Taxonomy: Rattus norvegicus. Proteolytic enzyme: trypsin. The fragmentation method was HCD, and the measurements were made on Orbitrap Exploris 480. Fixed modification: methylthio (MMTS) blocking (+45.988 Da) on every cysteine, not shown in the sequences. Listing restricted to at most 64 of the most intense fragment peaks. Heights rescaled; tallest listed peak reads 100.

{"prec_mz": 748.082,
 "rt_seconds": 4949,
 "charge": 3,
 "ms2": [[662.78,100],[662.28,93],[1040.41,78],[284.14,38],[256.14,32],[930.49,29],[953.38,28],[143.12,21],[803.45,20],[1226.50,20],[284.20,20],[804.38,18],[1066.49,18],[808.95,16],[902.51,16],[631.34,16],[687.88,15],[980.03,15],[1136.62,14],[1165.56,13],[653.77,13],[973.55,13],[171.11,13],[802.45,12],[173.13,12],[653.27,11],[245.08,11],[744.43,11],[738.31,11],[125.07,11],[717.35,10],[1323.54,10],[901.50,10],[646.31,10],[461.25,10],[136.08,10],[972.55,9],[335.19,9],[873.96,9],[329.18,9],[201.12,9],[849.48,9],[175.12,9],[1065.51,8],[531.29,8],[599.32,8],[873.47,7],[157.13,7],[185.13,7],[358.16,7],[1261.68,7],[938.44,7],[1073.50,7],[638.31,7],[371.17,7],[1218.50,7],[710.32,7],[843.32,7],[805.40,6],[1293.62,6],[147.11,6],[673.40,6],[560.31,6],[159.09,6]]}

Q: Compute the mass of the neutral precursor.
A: The neutral mass is 2241.224 Da, from (m/z − 1.00728) × 3.

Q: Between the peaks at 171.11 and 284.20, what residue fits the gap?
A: The gap is 113.09, which matches leucine or isoleucine (L/I), residue mass 113.08.

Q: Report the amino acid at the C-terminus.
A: R (arginine).

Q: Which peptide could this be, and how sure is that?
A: GLLVNEEILGNQIHLHVTSR
Confidence in the match: 0.99
Next best: none in contention

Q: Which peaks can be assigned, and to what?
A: y(1) (175.12); y(5) (599.32); y(7) (849.48); y(11) (1261.68); y(11)++ (631.34); y(12)++ (687.88); y(13)++ (744.43); y(14)++ (808.95); y(15)++ (873.47); y(16)++ (930.49); y(17)++ (980.03); b(2) (171.11); b(3) (284.20); a(2) (143.12)
Probable second peptide in the scan: GLPWSCSADEVQR (2+, m/z 747.33): y(4) (531.29); y(5) (646.31); y(7) (804.38); y(8) (953.38); y(9) (1040.41); y(10) (1226.50); y(11) (1323.54)